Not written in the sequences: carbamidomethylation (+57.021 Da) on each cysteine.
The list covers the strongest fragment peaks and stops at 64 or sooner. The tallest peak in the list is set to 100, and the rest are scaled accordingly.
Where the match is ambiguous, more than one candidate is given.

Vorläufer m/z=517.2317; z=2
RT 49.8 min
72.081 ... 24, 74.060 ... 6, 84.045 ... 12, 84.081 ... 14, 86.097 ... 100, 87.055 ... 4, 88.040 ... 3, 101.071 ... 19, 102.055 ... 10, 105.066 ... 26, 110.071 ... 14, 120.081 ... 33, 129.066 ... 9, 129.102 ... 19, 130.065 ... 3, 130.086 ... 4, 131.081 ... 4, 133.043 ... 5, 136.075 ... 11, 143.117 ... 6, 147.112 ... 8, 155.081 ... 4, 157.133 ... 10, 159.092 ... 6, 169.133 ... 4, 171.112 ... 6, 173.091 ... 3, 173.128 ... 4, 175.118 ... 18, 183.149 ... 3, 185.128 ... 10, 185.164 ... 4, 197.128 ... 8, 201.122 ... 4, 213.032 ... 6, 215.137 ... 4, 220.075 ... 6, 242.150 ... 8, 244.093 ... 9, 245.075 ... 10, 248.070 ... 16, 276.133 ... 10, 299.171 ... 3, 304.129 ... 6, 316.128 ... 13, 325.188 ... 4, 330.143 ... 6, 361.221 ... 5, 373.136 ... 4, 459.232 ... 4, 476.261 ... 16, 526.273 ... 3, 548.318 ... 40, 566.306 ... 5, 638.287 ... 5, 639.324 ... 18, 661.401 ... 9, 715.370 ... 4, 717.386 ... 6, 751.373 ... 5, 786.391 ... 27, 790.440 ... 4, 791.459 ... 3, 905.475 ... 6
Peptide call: SCFYGPFR (highly likely)
Error: +0.1 ppm
Share of listed intensity explained: 23%
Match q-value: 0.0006
From protein: Delta-aminolevulinic acid dehydratase (ALAD, P13716)
Neutral mass: 1032.449 Da
Specificity: one end was not made by the enzyme
Residues the ladder does not order: S1-C2, G5-F7
Annotated peaks: 175.118 (y1); 476.261 (y4); 639.324 (y5); 786.391 (y6); 248.070 (b2); 459.232 (y4-NH3); 220.075 (a2); 120.081 (F immonium); 133.043 (C(cam) immonium); 136.075 (Y immonium)

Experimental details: The sample was prepared from Homo sapiens. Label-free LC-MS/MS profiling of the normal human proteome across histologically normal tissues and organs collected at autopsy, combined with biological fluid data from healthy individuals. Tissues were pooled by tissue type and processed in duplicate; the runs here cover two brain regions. The sample: material: medulla oblongata; clinical group: normal. The proteins underwent trypsin digestion. Instrument: Q Exactive HF, HCD.